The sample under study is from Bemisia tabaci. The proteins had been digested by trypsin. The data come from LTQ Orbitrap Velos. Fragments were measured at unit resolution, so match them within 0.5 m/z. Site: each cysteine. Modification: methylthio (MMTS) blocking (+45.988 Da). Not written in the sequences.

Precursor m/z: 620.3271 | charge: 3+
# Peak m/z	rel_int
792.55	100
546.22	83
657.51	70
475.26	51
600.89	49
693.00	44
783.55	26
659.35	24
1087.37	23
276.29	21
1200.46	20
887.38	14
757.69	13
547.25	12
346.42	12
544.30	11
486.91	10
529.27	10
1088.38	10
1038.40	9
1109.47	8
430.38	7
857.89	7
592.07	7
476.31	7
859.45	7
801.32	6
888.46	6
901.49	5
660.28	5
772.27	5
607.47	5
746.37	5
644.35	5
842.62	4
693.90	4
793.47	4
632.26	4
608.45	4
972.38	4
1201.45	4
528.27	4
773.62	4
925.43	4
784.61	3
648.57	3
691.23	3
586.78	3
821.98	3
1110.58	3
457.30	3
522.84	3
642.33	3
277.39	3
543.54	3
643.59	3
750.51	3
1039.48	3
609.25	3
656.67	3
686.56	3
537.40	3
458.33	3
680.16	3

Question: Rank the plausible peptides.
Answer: FQPSTANLLDLLAENGR
Confidence in the match: 0.99

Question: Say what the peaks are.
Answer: 792.55 [y15++], 546.22 [y5+], 657.51 [b12++], 475.26 [y4+], 600.89 [b11++], 693.00 [b13++], 783.55 [y15-H2O++], 659.35 [y6+], 1087.37 [b10+], 276.29 [b2+], 1200.46 [b11+], 887.38 [y8+], 757.69 [b14++], 547.25 [y5+ iso1], 346.42 [y3+], 544.30 [b10++ or b5-NH3+], 486.91 [b9++], 529.27 [y5-NH3+], 1088.38 [b10+ iso1], 430.38 [b8++], 476.31 [y4+ iso1], 859.45 [b8+], 888.46 [y8+ iso1], 660.28 [y6+ iso1], 772.27 [y7+], 746.37 [b7+], 632.26 [b6+], 972.38 [b9+], 1201.45 [b11+ iso1], 528.27 [y5-H2O+], 642.33 [y6-NH3+]

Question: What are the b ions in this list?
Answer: b2, b6, b7, b8, b9, b10, b11, b12, b13 and b14.

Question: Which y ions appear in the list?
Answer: y3, y4, y5, y6, y7, y8 and y15.

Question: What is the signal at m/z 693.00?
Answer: Assignment for m/z 693.00: b13++, i.e. the first 13 residues (FQPSTANLLDLLA), charge 2+.